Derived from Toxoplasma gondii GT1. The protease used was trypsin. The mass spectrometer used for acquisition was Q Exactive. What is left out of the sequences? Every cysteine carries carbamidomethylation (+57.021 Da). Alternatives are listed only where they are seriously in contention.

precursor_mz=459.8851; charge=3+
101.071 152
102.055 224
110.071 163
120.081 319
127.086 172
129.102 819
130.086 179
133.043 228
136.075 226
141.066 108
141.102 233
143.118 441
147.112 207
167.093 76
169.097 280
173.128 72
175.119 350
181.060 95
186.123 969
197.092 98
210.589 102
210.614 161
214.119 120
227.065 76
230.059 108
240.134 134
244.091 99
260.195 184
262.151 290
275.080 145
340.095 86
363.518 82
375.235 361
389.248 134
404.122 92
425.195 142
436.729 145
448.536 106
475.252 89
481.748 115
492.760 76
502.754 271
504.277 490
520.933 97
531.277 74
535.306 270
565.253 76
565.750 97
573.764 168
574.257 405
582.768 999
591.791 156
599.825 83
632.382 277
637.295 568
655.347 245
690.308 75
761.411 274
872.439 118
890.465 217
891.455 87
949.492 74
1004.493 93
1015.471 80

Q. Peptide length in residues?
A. Its length is 11 residues.

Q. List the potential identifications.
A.
  NVCNEEKELSR: 99%

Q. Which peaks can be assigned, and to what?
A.
102.055	imm(E)
133.043	imm(C(cam))
175.119	y1+
186.123	a2+
197.092	b2-NH3+
214.119	b2+
244.091	NE internal
262.151	y2+
275.080	CN internal
375.235	y3+
404.122	CNE internal
436.729	y7-H2O++
502.754	y8++
504.277	y4+
573.764	y9-H2O++
574.257	y9-NH3++
582.768	y9++
761.411	y6+
872.439	y7-H2O+
890.465	y7+
1004.493	y8+